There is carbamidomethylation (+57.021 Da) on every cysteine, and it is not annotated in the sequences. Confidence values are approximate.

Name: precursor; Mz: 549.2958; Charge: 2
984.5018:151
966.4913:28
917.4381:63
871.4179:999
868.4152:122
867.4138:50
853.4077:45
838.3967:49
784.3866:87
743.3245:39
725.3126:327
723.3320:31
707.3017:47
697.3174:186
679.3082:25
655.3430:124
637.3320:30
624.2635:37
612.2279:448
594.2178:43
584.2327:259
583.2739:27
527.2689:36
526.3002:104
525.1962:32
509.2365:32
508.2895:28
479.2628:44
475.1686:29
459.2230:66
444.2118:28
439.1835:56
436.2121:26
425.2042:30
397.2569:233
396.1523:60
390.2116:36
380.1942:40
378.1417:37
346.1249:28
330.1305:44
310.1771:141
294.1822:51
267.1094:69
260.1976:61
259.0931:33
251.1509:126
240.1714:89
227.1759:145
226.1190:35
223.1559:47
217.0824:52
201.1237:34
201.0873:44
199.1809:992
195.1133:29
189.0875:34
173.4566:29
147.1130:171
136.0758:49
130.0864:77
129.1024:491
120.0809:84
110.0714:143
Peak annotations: {"y1 +K": 147.11, "y2 +L": 260.20, "y3 +H": 397.26, "y4 +E": 526.30, "y5 +E": 655.34, "y6 +E": 784.39, "y7 +S": 871.42, "y7++": 436.21, "y8 +I": 984.50, "b2 +II": 227.18, "b7": 838.40, "y1-H2O": 129.10, "y1-NH3": 130.09, "y4-H2O": 508.29, "y5-H2O": 637.33, "y7-H2O": 853.41, "y8-H2O": 966.49, "a2": 199.18, "int. SE-CO": 189.09, "int. IS": 201.12, "int. SE": 217.08, "int. HL-CO": 223.16, "int. HL": 251.15, "int. EE": 259.09, "int. EH": 267.11, "int. SEE": 346.12, "int. EEH-H2O": 378.14, "int. EHL": 380.19, "int. EEH": 396.15, "int. SEEE": 475.17, "int. EEHL": 509.24, "int. EEEH": 525.20, "immonium H": 110.07}
Top hit: IISEEEHLK (99%)
PTMs: none; Chemical formula: C48H80N12O17; Calculated monoisotopic mass: 1096.5764 Da; Precursor mass error: +0.6 ppm; Explained intensity: 64%; Backbone bonds with an ion: 8 of 8; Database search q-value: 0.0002; Source protein: Pseudaminic acid synthase (pseI, D5RFF8); Location: 36-44; Organism: Fusobacterium nucleatum; Order taken from the database: none

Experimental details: Organism of origin: Fusobacterium nucleatum subsp. nucleatum ATCC 23726. Sample conditions: strain: ATCC 23726; material: cells; genome: NZ_CP028109.1. Digest: trypsin. MS instrument: Orbitrap Fusion | fragmentation: HCD.